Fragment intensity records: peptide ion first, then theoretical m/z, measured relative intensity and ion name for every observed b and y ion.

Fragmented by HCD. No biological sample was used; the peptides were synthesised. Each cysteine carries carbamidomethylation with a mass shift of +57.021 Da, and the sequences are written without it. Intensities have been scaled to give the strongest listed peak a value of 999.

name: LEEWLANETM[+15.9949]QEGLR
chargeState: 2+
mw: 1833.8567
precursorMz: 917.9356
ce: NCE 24
mz_values: [175.12, 243.13, 288.20, 345.22, 372.18, 474.27, 547.25, 558.26, 582.77, 602.33, 639.31, 671.34, 732.35, 742.38, 749.36, 796.87, 850.41, 856.42, 861.39, 979.45, 985.46, 1086.51, 1093.49, 1164.53, 1233.55, 1277.62, 1361.60, 1463.69, 1490.65, 1547.67, 1592.74, 1660.75]
intensity_values: [116, 218, 31, 213, 354, 102, 8, 370, 20, 122, 40, 270, 208, 176, 124, 114, 371, 37, 22, 244, 76, 16, 690, 999, 12, 393, 13, 86, 24, 6, 40, 11]
ann: ["y1", "b2", "y2", "y3", "b3", "y4", "y9²⁺", "b4", "y10²⁺", "y5", "y11²⁺", "b5", "y12²⁺", "b6", "y6", "y13²⁺", "y7", "b7", "y14²⁺", "y8", "b8", "b9", "y9", "y10", "b10", "y11", "b11", "y12", "b12", "b13", "y13", "b14"]

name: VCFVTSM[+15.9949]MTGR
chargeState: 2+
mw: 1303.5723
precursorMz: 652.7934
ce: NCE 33
mz_values: [175.12, 232.14, 260.11, 333.19, 407.17, 464.23, 506.24, 523.24, 611.26, 698.30, 799.34, 898.41, 1045.48, 1205.51]
intensity_values: [157, 97, 999, 95, 420, 118, 50, 34, 103, 311, 728, 496, 687, 36]
ann: ["y1", "y2", "b2", "y3", "b3", "y4", "b4", "y9²⁺", "y5", "y6", "y7", "y8", "y9", "y10"]

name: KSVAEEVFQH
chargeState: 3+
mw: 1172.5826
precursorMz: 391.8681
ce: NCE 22
mz_values: [156.08, 216.11, 216.13, 258.14, 265.64, 284.14, 315.20, 322.67, 330.16, 372.20, 386.24, 431.20, 515.28, 530.27, 644.33, 659.31, 743.39, 788.36, 859.39]
intensity_values: [441, 141, 16, 32, 162, 117, 136, 49, 10, 39, 338, 999, 454, 404, 941, 149, 92, 8, 5]
ann: ["y1", "y3²⁺", "b2", "b5²⁺", "y4²⁺", "y2", "b3", "b6²⁺", "y5²⁺", "b7²⁺", "b4", "y3", "b5", "y4", "b6", "y5", "b7", "y6", "y7"]

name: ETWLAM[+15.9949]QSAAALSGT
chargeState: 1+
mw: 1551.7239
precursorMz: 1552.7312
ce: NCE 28
mz_values: [601.30, 748.33, 876.39, 963.42, 1034.46, 1105.50, 1176.54, 1289.62]
intensity_values: [156, 242, 302, 298, 424, 727, 999, 354]
ann: ["b5", "b6", "b7", "b8", "b9", "b10", "b11", "b12"]

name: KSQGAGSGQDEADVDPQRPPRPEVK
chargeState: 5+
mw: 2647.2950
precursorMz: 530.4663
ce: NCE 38
mz_values: [147.11, 216.13, 246.18, 344.19, 401.21, 401.90, 440.25, 472.25, 473.27, 511.61, 529.27, 535.29, 602.35, 616.30, 659.86, 673.33, 709.40, 766.91, 801.38, 802.43, 822.48, 924.47]
intensity_values: [116, 31, 74, 27, 57, 132, 71, 58, 25, 19, 87, 33, 999, 67, 154, 55, 195, 201, 32, 187, 87, 40]
ann: ["y1", "b2", "y2", "b3", "b4", "y10³⁺", "y11³⁺", "b5", "y12³⁺", "y13³⁺", "b6", "y14³⁺", "y10²⁺", "b7", "y11²⁺", "b8", "y12²⁺", "y13²⁺", "b9", "y14²⁺", "y7", "y16²⁺"]

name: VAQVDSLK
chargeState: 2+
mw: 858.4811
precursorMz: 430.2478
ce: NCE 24
mz_values: [147.11, 171.11, 260.20, 281.17, 299.17, 345.20, 347.23, 380.71, 398.24, 462.26, 513.27, 561.32, 689.38, 713.38, 760.42]
intensity_values: [65, 538, 29, 4, 135, 142, 107, 98, 15, 175, 6, 458, 999, 2, 759]
ann: ["y1", "b2", "y2", "y5²⁺", "b3", "y6²⁺", "y3", "y7²⁺", "b4", "y4", "b5", "y5", "y6", "b7", "y7"]

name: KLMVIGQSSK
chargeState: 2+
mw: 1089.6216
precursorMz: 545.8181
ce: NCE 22
mz_values: [147.11, 234.14, 242.19, 321.18, 373.23, 425.23, 449.24, 472.30, 481.77, 506.26, 585.38, 619.34, 642.40, 718.41, 849.45, 857.49, 944.52, 962.53]
intensity_values: [100, 58, 389, 82, 179, 23, 41, 298, 42, 517, 324, 550, 38, 385, 999, 43, 86, 844]
ann: ["y1", "y2", "b2", "y3", "b3", "y8²⁺", "y4", "b4", "y9²⁺", "y5", "b5", "y6", "b6", "y7", "y8", "b8", "b9", "y9"]

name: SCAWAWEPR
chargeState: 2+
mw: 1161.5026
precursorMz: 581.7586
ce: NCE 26
mz_values: [175.12, 248.07, 272.17, 319.11, 401.21, 422.71, 458.23, 505.19, 538.24, 576.22, 587.29, 658.33, 762.30, 844.41, 891.35, 915.45]
intensity_values: [22, 536, 430, 572, 210, 19, 11, 147, 46, 153, 608, 917, 39, 872, 32, 999]
ann: ["y1", "b2", "y2", "b3", "y3", "y6²⁺", "y7²⁺", "b4", "y8²⁺", "b5", "y4", "y5", "b6", "y6", "b7", "y7"]

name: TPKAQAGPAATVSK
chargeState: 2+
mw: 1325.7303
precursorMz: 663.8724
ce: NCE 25
mz_values: [147.11, 199.11, 234.14, 327.20, 333.21, 398.24, 434.26, 447.25, 497.77, 505.30, 526.30, 564.82, 590.82, 597.34, 613.35, 654.36, 673.39, 730.41, 801.45, 822.45, 893.48, 929.51, 994.53, 1000.54, 1093.60, 1128.64, 1180.63]
intensity_values: [17, 40, 141, 124, 31, 124, 46, 10, 34, 11, 82, 999, 27, 141, 179, 47, 51, 211, 141, 13, 40, 133, 34, 231, 92, 55, 17]
ann: ["y1", "b2", "y2", "b3", "y3", "b4", "y4", "b10²⁺", "b11²⁺", "y5", "b5", "y12²⁺", "b13²⁺", "b6", "y13²⁺", "b7", "y7", "y8", "y9", "b9", "b10", "y10", "b11", "y11", "b12", "y12", "b13"]

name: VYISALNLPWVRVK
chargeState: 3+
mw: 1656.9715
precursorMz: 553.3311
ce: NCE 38
mz_values: [147.11, 263.14, 392.75, 402.28, 501.35, 534.29, 562.85, 598.37, 641.89, 687.43, 698.43, 784.48, 897.57, 1011.61, 1124.69, 1195.73, 1282.76]
intensity_values: [89, 218, 86, 74, 63, 27, 23, 36, 62, 130, 26, 999, 134, 195, 59, 30, 67]
ann: ["y1", "b2", "y6²⁺", "y3", "y4", "b5", "y9²⁺", "y10²⁺", "y11²⁺", "y5", "y12²⁺", "y6", "y7", "y8", "y9", "y10", "y11"]

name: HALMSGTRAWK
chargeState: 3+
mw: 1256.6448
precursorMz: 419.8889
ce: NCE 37
mz_values: [147.11, 209.10, 227.12, 322.19, 333.19, 403.22, 427.72, 453.23, 463.24, 468.74, 560.33, 718.40, 805.43, 936.47]
intensity_values: [473, 999, 45, 529, 82, 108, 141, 49, 73, 39, 61, 241, 621, 316]
ann: ["y1", "b2", "b4²⁺", "b3", "y2", "y7²⁺", "b8²⁺", "b4", "b9²⁺", "y8²⁺", "y4", "y6", "y7", "y8"]